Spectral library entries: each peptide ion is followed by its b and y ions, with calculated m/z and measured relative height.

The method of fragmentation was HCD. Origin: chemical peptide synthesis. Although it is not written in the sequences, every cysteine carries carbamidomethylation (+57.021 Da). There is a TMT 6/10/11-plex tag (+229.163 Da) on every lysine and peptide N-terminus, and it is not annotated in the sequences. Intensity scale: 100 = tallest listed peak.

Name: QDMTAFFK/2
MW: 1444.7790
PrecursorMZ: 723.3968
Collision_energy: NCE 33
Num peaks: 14
358.229 44 b1
376.276 49 y1
473.256 100 b2
523.344 37 y2
604.296 24 b3
670.413 30 y3
705.344 27 b4
741.450 27 y4
776.381 28 b5
842.497 19 y5
923.449 21 b6
973.538 33 y6
1070.518 11 b7
1088.565 25 y7

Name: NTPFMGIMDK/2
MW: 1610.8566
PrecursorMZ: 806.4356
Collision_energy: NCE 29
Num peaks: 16
344.213 21 b1
376.276 100 y1
445.261 57 b2
491.303 7 y2
584.309 5 y8++
622.343 18 y3
634.833 8 y9++
689.382 11 b4
820.422 9 b5
923.489 9 y6
990.528 11 b7
1070.558 7 y7
1121.568 6 b8
1167.610 49 y8
1236.595 39 b9
1268.658 9 y9

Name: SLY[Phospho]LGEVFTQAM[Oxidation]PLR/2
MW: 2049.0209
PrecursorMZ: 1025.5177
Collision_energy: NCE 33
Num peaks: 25
175.119 58 y1
288.203 3 y2
317.202 100 b1
385.256 84 y3
430.286 73 b2
532.291 13 y4
603.328 14 y5
673.316 72 b3
731.387 12 y6
786.400 54 b4
832.435 13 y7
843.422 22 b5
972.464 91 b6
979.503 26 y8
1071.532 57 b7
1078.571 17 y9
1207.614 6 y10
1218.601 25 b8
1264.635 24 y11
1319.649 6 b9
1377.719 12 y12
1447.707 8 b10
1518.744 21 b11
1620.749 9 y13
1665.780 10 b12